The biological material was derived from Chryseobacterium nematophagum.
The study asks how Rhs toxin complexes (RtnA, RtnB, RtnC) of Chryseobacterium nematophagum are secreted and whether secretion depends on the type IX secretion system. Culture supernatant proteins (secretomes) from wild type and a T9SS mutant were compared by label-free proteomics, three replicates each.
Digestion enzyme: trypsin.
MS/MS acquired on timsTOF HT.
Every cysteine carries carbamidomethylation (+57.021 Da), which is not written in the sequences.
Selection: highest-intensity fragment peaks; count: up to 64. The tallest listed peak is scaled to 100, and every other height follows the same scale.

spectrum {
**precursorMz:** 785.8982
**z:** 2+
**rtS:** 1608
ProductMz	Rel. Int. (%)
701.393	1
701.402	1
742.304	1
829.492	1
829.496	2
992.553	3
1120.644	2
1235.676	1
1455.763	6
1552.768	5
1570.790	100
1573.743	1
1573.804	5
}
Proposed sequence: DGYDKYKDQIVAR
Confidence: very likely, 90%
Modified residues: none | Elemental formula: C69H107N19O23 | Calculated monoisotopic mass: 1569.7787 Da | Mass error: +2.0 ppm | Cleavages seen: 6 of 12 | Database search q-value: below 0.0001 | Residues the ladder does not order: G2-Y3, D8-R13
Annotation: 701.393 y6 | 829.492 y7 | 992.553 y8 | 1120.644 y9 | 1235.676 y10 | 1455.763 y12 | 742.304 b6 | 1570.790 p